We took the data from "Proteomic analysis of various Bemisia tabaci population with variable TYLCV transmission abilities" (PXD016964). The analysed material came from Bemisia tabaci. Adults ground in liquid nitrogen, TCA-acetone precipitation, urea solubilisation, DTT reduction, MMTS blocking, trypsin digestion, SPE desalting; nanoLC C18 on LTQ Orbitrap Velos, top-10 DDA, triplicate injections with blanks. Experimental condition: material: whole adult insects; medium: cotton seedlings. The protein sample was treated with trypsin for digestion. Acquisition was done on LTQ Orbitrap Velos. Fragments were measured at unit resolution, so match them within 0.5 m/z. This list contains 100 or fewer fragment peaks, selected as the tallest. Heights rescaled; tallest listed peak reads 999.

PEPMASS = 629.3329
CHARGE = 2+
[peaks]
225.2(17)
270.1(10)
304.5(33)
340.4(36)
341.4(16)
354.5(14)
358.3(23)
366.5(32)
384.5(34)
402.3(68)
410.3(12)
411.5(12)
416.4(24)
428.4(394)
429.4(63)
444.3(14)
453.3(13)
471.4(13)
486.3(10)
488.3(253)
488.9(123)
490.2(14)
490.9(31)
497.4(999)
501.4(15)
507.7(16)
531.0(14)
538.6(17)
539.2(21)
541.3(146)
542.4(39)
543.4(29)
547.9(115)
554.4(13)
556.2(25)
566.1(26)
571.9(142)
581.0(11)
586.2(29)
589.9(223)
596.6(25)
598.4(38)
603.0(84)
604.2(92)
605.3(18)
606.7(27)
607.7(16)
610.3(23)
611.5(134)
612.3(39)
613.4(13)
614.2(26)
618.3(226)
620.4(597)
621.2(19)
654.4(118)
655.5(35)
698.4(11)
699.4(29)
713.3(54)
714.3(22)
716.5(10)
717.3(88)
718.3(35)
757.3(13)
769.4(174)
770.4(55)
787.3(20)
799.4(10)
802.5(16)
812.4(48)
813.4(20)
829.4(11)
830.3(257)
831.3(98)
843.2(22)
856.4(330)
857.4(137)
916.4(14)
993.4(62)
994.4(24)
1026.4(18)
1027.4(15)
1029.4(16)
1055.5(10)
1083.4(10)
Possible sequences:
#1 YTHSDLLPVGR, probability 99%
Elemental formula: C56H88N16O17 | Precursor error: -0.1 ppm | Cleavages seen: 7 of 10 | From protein: Proteasome subunit alpha type (BEMITA_LOCUS12030, A0A9P0F5X3) | Species: Bemisia tabaci | Precursor neutral mass: 1256.651 Da | Residues whose order the peaks leave open: P8-R11
Explained peaks: 541.3 is y5 | 654.4 is y6 | 769.4 is y7 | 856.4 is y8 | 497.4 is y9^2 | 547.9 is y10^2 | 604.2 is b5 | 717.3 is b6 | 830.3 is b7 | 488.3 is y9-H2O^2 | 586.2 is b5-H2O | 699.4 is b6-H2O | 812.4 is b7-H2O | 428.4 is y4 or y8^2 | 620.4 is precursor-H2O^2 | 542.4 is y5+i | 605.3 is b5+i | 655.5 is y6+i | 718.3 is b6+i | 770.4 is y7+i | 813.4 is b7-H2O+i | 831.3 is b7+i | 857.4 is y8+i